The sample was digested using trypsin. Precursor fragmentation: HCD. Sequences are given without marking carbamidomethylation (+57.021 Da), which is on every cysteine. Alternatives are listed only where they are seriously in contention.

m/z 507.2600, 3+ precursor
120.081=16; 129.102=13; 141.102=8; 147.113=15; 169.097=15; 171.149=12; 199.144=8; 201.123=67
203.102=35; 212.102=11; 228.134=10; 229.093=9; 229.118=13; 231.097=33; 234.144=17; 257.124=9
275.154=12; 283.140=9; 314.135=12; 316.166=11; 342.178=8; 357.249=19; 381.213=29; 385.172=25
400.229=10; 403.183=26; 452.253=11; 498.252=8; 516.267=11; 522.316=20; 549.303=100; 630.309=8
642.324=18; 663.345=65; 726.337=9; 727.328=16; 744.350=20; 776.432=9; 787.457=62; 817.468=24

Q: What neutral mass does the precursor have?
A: 1518.758 Da, where the mass equals 3 times (m/z − 1.00728).

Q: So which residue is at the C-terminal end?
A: Lysine, written K.

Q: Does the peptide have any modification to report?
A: No.

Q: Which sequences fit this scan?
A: TETAINNLNPAFSK (0.90)

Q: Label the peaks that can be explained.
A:
| m/z | ion |
|---|---|
| 549.303 | y5 |
| 663.345 | y6 |
| 203.102 | a2 |
| 231.097 | b2 |
| 381.213 | y3 |
| 403.183 | b4 |
| 385.172 | b4-18 |
| 744.350 | b7 |
| 234.144 | y2 |
| 727.328 | b7-17 |
| 120.081 | F immonium |
| 169.097 | internal-PA |
| 147.113 | y1 |
| 129.102 | y1-18 |
| 275.154 | y5(2+) |
| 314.135 | b3-18 |
| 452.253 | y4 |
| 212.102 | internal-NP |
| 316.166 | internal-PAF |
| 516.267 | b5 |
| 228.134 | internal-IN |
| 726.337 | b7-18 |
| 229.093 | internal-NN |
| 283.140 | internal-NPA |
| 776.432 | y7 |
| 630.309 | b6 |
| 342.178 | internal-INN |
| 141.102 | internal-PA-28 |
| 498.252 | b5-18 |

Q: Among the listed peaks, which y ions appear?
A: y1, y2, y3, y4, y5, y6 and y7.